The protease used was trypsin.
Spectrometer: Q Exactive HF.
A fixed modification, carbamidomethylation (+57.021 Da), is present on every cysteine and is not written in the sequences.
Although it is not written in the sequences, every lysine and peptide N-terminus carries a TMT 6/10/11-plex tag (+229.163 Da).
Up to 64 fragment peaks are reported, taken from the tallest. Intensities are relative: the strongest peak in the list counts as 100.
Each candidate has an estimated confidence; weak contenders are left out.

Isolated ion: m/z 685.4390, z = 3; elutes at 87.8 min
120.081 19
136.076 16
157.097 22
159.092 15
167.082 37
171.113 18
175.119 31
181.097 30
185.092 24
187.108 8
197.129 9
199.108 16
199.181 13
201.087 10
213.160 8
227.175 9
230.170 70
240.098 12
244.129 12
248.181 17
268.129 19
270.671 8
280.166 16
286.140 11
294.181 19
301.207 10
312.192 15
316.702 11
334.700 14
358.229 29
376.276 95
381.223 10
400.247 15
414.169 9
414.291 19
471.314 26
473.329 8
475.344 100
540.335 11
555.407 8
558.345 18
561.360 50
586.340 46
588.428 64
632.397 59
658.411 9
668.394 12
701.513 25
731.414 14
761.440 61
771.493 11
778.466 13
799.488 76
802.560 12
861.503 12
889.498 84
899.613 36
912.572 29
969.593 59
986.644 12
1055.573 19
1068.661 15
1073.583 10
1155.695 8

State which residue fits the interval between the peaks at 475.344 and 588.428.
It works out to 113.084, which fits leucine or isoleucine (L/I) (residue mass 113.084).

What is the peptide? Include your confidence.
QLSQLLGVSPTLIVK (prob. 0.99)

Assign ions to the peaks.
{"whole tag": 230.170, "internal-GVS": 244.129, "internal-SPT-18": 268.129, "internal-SPT": 286.140, "internal-PTL-18": 294.181, "internal-PTL": 312.192, "b1": 358.229, "y1": 376.276, "b2": 471.314, "y2": 475.344, "b3-18": 540.335, "b3": 558.345, "y3": 588.428, "b4-18": 668.394, "y4": 701.513, "a5": 771.493, "b5": 799.488, "y5": 802.560, "y6": 899.613, "b6": 912.572, "b7": 969.593, "y7": 986.644, "b8": 1068.661, "b9": 1155.695}

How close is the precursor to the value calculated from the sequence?
Calculated m/z 685.4378 implies an error of +1.7 ppm.

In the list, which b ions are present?
b1, b2, b3, b5, b6, b7, b8 and b9.

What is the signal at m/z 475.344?
The peak at m/z 475.344 is y2: the last 2 residues (VK), charge 1+.

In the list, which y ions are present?
y1, y2, y3, y4, y5, y6 and y7.